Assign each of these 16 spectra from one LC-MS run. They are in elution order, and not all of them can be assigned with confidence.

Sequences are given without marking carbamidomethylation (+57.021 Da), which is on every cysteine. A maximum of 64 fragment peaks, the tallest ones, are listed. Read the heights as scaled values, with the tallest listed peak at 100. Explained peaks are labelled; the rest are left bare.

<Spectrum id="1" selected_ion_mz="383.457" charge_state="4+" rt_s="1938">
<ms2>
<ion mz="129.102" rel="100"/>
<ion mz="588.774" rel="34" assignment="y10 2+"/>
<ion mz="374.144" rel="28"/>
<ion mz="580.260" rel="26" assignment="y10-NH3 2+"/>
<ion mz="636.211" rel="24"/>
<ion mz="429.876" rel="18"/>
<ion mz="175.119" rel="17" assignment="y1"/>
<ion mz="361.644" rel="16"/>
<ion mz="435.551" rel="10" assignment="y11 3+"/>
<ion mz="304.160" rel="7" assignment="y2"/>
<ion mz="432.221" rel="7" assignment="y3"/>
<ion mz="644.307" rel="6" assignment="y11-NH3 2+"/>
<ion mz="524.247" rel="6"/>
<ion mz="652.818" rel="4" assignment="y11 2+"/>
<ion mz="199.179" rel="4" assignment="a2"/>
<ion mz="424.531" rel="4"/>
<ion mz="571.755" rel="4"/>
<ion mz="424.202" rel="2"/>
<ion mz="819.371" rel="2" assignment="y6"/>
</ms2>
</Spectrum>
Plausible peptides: {"LIKGGDKMQQQER": 0.50, "LLKGGDKMQQQER": 0.50}

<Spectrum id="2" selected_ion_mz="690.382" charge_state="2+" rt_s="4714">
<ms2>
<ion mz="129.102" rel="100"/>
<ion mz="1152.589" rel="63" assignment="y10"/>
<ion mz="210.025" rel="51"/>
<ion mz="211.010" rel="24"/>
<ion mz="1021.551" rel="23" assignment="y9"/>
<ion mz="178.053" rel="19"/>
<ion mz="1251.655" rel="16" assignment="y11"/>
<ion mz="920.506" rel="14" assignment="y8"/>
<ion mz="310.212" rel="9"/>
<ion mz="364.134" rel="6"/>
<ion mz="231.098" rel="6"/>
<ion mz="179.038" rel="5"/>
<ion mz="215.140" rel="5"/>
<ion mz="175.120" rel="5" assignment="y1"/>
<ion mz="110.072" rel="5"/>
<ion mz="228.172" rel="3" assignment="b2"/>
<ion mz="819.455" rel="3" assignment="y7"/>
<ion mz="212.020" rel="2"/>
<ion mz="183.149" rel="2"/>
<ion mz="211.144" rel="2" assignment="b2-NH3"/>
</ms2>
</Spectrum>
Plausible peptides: {"KVMTTTSELITR": 0.99}

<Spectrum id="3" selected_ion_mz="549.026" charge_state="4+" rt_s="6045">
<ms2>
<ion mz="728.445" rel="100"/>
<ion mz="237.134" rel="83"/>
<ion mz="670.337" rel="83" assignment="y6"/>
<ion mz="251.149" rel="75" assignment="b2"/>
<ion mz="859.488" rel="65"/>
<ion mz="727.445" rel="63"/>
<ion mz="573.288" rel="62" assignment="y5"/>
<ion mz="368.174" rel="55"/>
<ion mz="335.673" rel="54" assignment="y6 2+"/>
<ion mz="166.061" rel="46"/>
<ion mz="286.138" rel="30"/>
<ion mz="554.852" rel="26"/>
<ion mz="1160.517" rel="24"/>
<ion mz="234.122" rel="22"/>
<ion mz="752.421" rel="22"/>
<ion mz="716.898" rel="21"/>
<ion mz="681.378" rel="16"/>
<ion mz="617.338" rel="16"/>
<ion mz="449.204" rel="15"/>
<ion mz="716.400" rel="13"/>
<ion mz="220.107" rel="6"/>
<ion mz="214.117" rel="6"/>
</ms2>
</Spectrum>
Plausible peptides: {"IHPGDAADKNLYDLPPEEAK": 0.60}

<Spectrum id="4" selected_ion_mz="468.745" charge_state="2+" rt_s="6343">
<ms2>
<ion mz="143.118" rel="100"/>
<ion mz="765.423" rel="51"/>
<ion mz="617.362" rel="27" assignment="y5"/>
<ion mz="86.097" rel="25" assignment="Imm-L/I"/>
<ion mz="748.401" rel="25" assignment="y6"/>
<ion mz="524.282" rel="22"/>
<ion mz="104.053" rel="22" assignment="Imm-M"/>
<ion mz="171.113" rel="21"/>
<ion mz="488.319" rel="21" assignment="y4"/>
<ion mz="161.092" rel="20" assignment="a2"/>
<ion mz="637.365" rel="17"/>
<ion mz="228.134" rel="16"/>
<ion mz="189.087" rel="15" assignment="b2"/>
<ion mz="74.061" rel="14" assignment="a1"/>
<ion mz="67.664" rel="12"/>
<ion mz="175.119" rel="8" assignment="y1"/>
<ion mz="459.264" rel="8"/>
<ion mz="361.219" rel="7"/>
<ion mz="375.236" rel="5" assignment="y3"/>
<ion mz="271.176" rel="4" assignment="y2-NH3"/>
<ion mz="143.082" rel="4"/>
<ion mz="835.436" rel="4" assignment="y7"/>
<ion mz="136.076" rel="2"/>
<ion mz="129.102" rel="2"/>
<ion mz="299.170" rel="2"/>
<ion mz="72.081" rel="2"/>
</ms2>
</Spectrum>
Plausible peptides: {"TSMELSLR": 0.99}
Likely interfering peptide: GIGALYVSR (2+, m/z 468.27): b2 171.113, b3 228.134, b4 299.170, y3 361.219, y4 524.282, y5 637.365, y7 765.423

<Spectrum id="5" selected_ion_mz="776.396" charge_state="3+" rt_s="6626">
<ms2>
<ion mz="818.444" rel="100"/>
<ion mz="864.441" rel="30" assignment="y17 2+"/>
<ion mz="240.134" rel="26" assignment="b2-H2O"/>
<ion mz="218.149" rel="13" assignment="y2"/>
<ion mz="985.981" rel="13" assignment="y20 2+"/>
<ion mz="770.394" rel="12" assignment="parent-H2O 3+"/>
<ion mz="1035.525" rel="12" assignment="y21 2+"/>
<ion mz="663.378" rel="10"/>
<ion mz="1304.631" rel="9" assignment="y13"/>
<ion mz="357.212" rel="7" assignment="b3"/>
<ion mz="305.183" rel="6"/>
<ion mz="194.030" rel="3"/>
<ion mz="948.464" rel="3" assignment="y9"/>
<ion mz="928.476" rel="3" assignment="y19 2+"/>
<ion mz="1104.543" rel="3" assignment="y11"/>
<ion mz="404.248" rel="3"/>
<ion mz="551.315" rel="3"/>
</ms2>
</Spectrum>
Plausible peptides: {"EKVDGAPQVVAEGVSKEAAEDAK": 0.90}

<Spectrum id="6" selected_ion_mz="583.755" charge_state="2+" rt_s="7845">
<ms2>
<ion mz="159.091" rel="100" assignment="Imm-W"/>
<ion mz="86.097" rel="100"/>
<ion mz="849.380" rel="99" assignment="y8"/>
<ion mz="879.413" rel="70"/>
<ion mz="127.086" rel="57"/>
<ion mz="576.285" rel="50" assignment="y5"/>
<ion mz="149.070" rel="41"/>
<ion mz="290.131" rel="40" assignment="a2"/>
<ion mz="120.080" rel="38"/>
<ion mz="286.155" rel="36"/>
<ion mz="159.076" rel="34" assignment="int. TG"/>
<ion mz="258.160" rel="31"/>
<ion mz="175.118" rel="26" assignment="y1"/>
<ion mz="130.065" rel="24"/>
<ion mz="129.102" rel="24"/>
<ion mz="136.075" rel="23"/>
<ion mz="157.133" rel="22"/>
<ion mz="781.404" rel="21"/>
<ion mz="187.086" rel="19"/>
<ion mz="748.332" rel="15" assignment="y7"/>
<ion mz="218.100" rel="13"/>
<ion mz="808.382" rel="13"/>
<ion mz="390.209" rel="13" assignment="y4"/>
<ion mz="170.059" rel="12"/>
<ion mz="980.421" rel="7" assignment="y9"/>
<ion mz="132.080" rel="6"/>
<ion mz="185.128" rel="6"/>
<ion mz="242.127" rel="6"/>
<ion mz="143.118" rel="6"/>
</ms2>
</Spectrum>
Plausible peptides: {"WMTGDWGGTR": 0.99}

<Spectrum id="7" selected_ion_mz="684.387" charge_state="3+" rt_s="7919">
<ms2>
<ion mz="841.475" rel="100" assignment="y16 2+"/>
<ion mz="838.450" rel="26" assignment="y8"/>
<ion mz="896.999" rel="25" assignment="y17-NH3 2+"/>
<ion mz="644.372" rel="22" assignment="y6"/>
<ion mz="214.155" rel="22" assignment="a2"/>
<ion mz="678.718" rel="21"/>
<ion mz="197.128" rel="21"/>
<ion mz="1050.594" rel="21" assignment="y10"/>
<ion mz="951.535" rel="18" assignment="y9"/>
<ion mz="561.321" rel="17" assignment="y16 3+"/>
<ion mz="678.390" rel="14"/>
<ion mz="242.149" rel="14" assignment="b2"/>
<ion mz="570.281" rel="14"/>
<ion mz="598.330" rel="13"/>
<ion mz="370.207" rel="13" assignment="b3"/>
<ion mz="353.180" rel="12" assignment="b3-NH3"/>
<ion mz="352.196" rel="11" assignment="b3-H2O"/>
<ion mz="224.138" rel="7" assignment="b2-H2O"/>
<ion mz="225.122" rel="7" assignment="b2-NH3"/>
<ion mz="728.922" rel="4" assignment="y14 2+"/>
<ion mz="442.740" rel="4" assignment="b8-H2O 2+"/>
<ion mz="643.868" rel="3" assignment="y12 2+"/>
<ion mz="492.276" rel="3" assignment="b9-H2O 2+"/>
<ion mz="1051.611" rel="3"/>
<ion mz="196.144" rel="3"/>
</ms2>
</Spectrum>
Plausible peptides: {"QLQPQGIHVVIGHGAELVR": 0.90}

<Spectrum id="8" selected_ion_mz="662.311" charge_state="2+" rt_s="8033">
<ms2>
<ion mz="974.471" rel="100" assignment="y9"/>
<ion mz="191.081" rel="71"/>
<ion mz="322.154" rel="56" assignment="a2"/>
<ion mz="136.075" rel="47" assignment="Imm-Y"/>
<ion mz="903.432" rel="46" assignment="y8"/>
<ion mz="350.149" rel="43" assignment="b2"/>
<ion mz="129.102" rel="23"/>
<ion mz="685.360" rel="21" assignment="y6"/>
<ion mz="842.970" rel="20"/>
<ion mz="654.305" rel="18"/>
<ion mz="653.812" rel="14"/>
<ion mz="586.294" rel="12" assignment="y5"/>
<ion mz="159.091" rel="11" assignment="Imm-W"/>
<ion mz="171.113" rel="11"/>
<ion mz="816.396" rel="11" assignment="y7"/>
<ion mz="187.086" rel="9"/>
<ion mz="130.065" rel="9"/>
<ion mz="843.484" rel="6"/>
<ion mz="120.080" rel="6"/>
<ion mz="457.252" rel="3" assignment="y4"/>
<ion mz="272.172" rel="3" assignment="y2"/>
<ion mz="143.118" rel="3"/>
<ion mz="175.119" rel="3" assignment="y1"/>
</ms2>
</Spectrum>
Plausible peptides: {"YWASMVENAPR": 0.99}

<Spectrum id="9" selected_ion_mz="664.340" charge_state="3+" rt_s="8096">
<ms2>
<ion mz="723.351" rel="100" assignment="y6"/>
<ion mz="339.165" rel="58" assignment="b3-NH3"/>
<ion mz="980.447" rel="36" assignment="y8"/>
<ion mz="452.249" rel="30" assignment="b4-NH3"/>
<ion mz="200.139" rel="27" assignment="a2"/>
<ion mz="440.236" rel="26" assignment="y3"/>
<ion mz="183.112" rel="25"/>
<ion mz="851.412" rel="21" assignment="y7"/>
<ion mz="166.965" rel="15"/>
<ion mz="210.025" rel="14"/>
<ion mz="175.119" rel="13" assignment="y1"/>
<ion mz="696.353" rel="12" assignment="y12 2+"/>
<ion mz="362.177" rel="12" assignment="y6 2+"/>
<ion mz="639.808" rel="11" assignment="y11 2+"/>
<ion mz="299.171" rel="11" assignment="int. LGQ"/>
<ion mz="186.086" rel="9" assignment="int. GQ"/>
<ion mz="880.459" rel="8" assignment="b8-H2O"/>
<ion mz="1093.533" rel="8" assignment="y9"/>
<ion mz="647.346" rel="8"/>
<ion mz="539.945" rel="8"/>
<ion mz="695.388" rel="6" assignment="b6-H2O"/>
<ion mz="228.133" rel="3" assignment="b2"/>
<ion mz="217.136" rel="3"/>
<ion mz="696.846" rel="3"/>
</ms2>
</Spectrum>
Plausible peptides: {"QVQLMLGQIEQPADHQR": 0.99}

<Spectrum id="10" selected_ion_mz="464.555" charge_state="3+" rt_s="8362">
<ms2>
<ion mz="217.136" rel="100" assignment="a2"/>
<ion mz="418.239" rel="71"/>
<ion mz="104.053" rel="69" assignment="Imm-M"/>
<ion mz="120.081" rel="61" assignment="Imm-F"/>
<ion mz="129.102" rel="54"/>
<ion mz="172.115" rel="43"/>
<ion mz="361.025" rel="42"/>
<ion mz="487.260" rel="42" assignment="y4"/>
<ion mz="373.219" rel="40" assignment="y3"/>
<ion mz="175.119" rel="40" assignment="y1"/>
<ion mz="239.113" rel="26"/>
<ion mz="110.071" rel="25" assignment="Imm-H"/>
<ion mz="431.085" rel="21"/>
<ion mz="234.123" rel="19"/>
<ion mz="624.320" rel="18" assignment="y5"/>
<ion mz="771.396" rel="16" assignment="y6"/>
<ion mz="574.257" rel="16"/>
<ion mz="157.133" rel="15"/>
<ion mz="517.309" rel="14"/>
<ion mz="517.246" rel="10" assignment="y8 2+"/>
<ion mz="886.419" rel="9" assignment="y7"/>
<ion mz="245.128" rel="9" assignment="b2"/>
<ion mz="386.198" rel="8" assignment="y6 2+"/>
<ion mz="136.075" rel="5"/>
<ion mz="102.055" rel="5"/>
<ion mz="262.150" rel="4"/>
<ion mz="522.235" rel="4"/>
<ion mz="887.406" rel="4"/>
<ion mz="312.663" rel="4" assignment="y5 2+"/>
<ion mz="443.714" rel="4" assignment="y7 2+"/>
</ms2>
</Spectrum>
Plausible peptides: {"MLNFDFHNPTR": 0.99}

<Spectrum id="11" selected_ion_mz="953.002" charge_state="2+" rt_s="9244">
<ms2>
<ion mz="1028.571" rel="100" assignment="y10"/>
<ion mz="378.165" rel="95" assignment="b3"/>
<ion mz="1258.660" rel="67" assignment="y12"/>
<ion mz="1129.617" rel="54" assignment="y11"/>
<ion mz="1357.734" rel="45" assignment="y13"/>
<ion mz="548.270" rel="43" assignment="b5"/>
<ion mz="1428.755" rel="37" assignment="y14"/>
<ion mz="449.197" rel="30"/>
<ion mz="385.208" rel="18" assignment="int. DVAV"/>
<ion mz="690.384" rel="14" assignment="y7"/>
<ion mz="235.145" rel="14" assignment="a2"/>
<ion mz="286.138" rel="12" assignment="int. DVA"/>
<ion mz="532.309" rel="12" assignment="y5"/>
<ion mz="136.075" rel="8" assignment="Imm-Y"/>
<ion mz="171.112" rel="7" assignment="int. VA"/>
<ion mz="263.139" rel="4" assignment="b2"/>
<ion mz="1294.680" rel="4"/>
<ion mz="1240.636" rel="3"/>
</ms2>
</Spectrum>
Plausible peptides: {"VYDVAVETPLQSAGQLSK": 0.99}

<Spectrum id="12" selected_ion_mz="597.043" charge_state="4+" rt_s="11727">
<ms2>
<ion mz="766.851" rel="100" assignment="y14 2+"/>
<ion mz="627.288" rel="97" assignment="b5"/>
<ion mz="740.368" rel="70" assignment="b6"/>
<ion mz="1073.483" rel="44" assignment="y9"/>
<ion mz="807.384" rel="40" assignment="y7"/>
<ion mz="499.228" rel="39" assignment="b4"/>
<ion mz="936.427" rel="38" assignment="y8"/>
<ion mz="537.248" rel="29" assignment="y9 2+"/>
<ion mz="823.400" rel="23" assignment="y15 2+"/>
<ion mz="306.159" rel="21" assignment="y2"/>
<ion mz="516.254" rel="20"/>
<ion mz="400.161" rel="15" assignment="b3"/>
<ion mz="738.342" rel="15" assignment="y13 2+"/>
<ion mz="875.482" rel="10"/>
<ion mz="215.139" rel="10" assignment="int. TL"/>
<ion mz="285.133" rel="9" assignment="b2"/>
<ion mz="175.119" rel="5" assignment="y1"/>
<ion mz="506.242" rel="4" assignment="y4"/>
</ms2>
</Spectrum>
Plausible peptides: {"HFDVQLIGGMTLHEGMIAEMR": 0.99}

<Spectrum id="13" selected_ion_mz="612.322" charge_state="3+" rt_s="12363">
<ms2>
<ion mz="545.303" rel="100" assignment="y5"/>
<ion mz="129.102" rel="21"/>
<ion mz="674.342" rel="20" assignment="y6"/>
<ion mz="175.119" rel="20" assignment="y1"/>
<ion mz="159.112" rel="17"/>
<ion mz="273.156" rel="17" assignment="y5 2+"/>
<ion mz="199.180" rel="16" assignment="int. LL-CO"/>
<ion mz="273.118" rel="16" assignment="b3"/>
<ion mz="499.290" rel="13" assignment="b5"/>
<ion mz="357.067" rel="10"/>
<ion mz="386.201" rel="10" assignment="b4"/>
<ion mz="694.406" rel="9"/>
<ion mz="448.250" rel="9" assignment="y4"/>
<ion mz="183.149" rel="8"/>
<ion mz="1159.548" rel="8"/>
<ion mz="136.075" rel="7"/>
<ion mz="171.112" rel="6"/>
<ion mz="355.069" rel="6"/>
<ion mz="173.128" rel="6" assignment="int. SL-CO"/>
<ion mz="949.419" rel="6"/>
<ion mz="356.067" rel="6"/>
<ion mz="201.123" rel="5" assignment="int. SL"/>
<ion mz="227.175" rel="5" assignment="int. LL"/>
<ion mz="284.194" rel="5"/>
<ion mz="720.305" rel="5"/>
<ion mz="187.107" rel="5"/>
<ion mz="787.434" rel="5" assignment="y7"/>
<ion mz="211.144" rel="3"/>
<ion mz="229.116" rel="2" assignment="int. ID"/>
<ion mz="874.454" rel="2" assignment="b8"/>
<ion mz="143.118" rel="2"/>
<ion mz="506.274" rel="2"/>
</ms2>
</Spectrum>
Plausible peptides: {"SGQLLIDFSSLEPTATR": 0.99}

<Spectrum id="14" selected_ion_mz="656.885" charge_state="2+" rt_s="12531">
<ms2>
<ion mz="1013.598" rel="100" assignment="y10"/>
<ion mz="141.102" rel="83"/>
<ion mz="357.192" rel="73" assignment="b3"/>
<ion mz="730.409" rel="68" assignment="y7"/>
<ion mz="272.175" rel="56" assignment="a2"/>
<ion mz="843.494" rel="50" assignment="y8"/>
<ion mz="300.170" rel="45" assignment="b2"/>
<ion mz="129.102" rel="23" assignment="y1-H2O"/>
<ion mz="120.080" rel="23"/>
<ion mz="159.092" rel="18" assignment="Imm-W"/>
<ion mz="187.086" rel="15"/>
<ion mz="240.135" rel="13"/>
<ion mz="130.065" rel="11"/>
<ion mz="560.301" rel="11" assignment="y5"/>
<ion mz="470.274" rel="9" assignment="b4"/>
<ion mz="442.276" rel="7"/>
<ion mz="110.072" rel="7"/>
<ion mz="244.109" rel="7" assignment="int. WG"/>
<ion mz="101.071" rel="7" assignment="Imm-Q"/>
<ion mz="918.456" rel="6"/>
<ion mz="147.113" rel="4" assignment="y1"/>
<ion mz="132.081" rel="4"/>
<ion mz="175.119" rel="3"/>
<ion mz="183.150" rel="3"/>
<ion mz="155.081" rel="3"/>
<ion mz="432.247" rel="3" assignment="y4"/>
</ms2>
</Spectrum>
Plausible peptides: {"LWGLLGIQDAVK": 0.99}

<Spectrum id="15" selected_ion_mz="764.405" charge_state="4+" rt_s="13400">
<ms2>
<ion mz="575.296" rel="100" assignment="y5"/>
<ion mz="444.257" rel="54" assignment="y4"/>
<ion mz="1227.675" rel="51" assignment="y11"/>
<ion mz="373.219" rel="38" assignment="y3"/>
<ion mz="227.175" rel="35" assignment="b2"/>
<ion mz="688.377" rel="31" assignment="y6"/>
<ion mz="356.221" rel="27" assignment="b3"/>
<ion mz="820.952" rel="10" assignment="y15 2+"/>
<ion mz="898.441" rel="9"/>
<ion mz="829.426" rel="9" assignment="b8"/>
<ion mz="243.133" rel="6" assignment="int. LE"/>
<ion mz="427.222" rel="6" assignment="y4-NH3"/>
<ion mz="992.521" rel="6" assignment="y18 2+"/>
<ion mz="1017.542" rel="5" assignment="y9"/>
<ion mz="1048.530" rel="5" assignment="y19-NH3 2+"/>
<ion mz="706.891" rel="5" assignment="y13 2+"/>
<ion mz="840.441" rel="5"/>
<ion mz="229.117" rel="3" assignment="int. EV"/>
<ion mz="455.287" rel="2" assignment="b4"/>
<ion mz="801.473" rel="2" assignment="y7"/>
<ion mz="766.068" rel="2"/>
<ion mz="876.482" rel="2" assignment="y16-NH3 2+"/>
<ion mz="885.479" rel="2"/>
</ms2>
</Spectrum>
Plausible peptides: {"ILEVSATDIENTQLDGKPLTDLLMAPTR": 0.99}

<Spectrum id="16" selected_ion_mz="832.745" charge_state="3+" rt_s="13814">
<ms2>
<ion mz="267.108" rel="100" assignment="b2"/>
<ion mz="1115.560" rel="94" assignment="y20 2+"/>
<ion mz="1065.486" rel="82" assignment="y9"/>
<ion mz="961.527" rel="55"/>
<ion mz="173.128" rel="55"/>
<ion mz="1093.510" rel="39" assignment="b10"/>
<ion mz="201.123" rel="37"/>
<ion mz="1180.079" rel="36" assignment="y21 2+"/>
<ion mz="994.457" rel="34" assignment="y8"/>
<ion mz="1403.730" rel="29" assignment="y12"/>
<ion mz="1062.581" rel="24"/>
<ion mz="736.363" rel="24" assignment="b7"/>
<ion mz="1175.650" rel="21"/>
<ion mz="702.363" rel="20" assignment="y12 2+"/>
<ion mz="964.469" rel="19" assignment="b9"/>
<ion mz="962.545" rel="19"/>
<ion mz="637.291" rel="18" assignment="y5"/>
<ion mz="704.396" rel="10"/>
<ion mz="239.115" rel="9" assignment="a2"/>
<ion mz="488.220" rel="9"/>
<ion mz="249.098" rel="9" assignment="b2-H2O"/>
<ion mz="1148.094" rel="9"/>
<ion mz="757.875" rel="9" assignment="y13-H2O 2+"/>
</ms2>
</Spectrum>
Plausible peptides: {"HEAGEVLLDEPLKALEDEFGER": 0.90}

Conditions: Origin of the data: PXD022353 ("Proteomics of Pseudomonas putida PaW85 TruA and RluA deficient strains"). Sampled organism(s): Pseudomonas putida KT2440. Conditions of this sample: strain: PaW85 (KT2440 isogenic); material: whole cells; genotype: rluA deletion; medium: M9 glucose + casamino acids; time: mid-log phase. Proteolytic enzyme: trypsin. Mass spectrometer used: LTQ Orbitrap XL.